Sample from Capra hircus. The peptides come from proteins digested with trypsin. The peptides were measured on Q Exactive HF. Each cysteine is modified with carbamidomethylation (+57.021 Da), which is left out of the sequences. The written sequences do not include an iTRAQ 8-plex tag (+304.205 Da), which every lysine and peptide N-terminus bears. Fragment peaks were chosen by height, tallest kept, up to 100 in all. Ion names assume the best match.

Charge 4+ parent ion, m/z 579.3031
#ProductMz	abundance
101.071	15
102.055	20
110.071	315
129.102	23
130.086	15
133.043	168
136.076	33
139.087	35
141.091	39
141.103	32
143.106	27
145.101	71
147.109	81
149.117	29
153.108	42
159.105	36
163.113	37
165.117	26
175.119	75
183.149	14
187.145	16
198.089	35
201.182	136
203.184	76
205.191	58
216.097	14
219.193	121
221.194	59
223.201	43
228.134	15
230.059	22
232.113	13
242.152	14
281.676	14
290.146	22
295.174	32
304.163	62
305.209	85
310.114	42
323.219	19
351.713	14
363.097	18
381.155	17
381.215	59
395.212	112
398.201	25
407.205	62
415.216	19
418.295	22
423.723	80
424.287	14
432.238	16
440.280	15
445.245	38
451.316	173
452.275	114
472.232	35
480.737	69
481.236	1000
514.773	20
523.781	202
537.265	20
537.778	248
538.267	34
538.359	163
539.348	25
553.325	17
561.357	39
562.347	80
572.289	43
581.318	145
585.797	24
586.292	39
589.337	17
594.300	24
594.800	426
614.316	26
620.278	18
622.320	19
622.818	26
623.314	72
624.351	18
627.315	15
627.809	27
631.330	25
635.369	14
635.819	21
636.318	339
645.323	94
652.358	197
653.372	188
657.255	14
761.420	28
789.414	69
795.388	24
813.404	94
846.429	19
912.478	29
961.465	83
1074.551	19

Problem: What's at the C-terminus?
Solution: Lysine (K)

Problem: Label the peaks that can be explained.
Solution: y1 451.316, y3 653.372, y4 813.404, y4 2+ 407.205, y5 912.478, b1 452.275, b2 581.318, b3 652.358, b4 789.414, b4 2+ 395.212, b5 2+ 423.723, b6 961.465, b6 2+ 481.236, b7 1074.551, b7 2+ 537.778, b8 2+ 594.800, b9 2+ 645.323, y3-H2O 635.369, y4-H2O 795.388, y4-H2O 2+ 398.201, b6-H2O 2+ 472.232, b8-H2O 2+ 585.797, b8-NH3 2+ 586.292, b9-H2O 2+ 636.318, a1 424.287, a2 553.325, a4 761.420, int. NT-H2O 198.089, int. NT 216.097, int. IN 228.134, int. HGD 310.114, int. CN(deam)S 363.097, imm. E 102.055, imm. H 110.071, imm. C(cam) 133.043, cleaved tag 305.209

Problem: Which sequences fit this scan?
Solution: FEAHGDINTIVCN(deam)SK [probable]

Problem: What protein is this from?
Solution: Galectin (A0A8C2Y3U7), residues 153 to 167; the same sequence is also encoded elsewhere (other genes: 2).

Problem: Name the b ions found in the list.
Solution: b1, b2, b3, b4, b5, b6, b7, b8 and b9.

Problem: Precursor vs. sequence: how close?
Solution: The expected m/z is 579.3044, making the error -2.2 ppm.